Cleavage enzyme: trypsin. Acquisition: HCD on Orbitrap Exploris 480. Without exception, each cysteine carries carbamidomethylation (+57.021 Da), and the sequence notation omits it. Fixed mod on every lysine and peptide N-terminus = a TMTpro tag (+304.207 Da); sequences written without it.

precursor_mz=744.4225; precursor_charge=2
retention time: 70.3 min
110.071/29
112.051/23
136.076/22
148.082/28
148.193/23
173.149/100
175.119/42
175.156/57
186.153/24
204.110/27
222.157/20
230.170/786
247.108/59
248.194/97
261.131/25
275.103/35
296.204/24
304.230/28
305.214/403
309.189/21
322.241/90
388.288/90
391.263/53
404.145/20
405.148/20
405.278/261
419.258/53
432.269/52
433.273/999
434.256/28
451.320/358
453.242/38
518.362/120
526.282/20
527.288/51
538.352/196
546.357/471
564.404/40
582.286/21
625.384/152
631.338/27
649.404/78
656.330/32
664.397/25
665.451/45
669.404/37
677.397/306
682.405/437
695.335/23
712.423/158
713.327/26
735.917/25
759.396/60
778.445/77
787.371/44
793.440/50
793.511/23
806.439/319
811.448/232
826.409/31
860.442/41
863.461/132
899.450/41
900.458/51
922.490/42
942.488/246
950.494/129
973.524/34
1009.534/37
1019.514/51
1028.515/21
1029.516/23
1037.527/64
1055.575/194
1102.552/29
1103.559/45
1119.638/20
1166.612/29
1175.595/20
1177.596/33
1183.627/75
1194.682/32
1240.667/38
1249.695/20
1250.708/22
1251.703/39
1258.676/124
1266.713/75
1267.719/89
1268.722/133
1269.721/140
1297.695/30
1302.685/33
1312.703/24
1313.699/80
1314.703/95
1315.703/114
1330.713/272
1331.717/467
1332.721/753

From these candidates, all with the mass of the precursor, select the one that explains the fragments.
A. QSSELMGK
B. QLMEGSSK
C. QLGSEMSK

Answer: B, QLMEGSSK.

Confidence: 0.99
Ions assigned:
mz,ion
433.273,b1
546.357,b2
682.405,y4
305.214,intact tag
451.320,y1
806.439,b4
677.397,b3
405.278,a1
942.488,y6
811.448,y5
538.352,y2
1055.575,y7
625.384,y3
863.461,b5
950.494,b6
518.362,a2
649.404,a3
778.445,a4
1037.527,b7
1019.514,b7-18
793.440,y5-18
1009.534,a7
664.397,y4-18